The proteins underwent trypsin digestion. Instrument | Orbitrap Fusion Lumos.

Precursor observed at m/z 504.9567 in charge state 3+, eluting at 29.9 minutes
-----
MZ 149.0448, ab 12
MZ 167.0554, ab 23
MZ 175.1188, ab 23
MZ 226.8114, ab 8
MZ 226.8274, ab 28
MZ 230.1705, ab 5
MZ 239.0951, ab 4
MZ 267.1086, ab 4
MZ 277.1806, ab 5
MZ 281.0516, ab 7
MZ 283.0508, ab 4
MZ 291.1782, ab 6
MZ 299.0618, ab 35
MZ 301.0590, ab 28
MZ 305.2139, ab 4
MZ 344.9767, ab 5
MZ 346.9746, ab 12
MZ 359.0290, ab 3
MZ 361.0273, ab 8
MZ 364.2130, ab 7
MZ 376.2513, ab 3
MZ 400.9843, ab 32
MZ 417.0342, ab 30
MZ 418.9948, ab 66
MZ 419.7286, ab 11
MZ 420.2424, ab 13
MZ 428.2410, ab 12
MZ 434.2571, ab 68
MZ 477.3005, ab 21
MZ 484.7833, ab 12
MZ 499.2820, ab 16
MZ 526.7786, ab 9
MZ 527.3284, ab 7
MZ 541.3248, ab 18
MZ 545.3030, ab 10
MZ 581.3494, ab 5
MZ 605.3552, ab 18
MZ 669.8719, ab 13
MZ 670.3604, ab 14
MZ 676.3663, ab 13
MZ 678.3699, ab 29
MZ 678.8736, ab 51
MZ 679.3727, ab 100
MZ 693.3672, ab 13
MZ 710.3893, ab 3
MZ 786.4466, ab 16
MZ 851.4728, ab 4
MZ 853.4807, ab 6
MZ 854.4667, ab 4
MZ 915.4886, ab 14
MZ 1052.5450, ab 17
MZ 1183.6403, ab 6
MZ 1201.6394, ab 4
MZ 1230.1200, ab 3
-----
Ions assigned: 175.1188 (y1) | 541.3248 (b6(2+)) | 605.3552 (b7(2+)) | 1052.5450 (y8) | 499.2820 (precursor-NH3(3+)) | 786.4466 (y6) | 915.4886 (y7) | 669.8719 (b8(2+)) | 428.2410 (b4(2+)) | 484.7833 (b5(2+)) | 419.7286 (b4-NH3(2+)) | 545.3030 (y4) | 526.7786 (y8(2+)) | 364.2130 (b3(2+)) | 291.1782 (b2-NH3(2+)) | 581.3494 (b2-NH3) | 305.2139 (intact tag) | 710.3893 (b3-NH3)
Possible peptides:
1. (tmtpro)-RHEQLLQER (secure, 99%)
PTMs: a TMTpro tag on the N-terminus | Monoisotopic mass: 1511.8493 Da | Share of listed intensity explained: 24% | Cleavages seen: 8 of 8 | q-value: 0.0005 | Order not shown by the fragments: none